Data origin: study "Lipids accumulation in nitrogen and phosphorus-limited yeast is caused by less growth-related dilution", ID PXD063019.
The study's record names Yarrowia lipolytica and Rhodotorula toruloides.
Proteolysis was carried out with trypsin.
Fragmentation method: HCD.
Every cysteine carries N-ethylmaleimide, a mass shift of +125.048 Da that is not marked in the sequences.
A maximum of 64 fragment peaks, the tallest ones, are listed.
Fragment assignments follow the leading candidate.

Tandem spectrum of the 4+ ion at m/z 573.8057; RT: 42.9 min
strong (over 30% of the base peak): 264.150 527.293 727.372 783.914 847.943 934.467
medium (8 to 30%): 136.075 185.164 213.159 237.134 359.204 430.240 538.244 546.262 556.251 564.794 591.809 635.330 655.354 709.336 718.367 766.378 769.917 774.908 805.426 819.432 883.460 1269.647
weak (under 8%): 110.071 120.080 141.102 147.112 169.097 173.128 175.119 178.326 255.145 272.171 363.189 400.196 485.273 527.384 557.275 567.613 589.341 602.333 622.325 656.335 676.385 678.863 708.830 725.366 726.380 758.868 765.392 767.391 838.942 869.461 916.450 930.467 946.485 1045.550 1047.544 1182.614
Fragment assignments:
| m/z | ion |
|---|---|
| 175.119 | y1 |
| 272.171 | y2 |
| 359.204 | y3 |
| 430.240 | y4 |
| 527.293 | y5 |
| 264.150 | y5²⁺ |
| 655.354 | y7 |
| 726.380 | y8 |
| 1182.614 | b11 |
| 591.809 | b11²⁺ |
| 1269.647 | b12 |
| 635.330 | b12²⁺ |
| 727.372 | b14²⁺ |
| 783.914 | b15²⁺ |
| 819.432 | b16²⁺ |
| 847.943 | b17²⁺ |
| 883.460 | b18²⁺ |
| 255.145 | y2-NH3 |
| 718.367 | b14-H2O²⁺ |
| 774.908 | b15-H2O²⁺ |
| 838.942 | b17-H2O²⁺ |
| 141.102 | int AP-CO |
| 169.097 | int AP |
| 110.071 | immonium H |
Proposed sequence: RLSVSTNSSLHSPSLAGAPASPR
Chance of being right: 0.99
Modified residues: none
Elemental formula: C96H162N32O33
Precursor error: -2.0 ppm
Cleavages seen: 11 of 22
From protein: Proteophosphoglycan ppg4 (FGENESH: predicted gene_1.34, A0A0K3C5Q5)
Position in protein: 184-206
Organism: Rhodotorula toruloides